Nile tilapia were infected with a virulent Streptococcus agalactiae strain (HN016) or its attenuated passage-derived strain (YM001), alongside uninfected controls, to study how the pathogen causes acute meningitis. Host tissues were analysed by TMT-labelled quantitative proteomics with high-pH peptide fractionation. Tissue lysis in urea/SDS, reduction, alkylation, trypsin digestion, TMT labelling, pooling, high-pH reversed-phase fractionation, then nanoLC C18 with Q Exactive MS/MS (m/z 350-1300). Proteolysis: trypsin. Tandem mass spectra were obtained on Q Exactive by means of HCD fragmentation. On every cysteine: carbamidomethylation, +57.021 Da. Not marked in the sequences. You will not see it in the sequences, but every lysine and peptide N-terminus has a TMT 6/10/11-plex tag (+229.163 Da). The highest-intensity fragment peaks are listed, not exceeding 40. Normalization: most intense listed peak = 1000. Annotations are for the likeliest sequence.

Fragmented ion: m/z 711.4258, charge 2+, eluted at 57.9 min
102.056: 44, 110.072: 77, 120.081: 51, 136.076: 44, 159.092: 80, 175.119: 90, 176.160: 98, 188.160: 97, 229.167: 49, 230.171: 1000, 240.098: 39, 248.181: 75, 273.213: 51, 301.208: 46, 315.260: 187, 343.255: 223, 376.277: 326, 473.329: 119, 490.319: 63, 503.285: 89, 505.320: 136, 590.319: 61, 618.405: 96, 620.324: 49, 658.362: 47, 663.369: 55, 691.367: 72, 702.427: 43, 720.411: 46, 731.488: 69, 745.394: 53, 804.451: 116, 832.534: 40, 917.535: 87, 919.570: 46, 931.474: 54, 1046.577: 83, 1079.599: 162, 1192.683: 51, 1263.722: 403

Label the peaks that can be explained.
y1+ +K at 376.277, y2+ +E at 505.320, y3+ +L at 618.405, y4+ +L at 731.488, y5+ +T at 832.534, y6+ +S at 919.570, y7+ +C at 1079.599, b1+ +I at 343.255, b2+ +C at 503.285, b3+ +S at 590.319, b4+ +T at 691.367, b5+ +L at 804.451, b6+ +L at 917.535, b7+ +E at 1046.577, a1+ at 315.260, a4+ at 663.369, precursor-H2O++ at 702.427, Imm-E at 102.056, tag ion at 230.171

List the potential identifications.
ICSTLLEK [firm, 99%]

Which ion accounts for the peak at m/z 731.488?
m/z 731.488 is identified as y4+, representing the last 4 residues (LLEK), charge 1+.

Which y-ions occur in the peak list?
y1, y2, y3, y4, y5, y6 and y7.

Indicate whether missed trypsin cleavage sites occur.
Zero missed sites.

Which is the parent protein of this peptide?
Triokinase/FMN cyclase (TKFC, I3IV90), residues 382 to 389.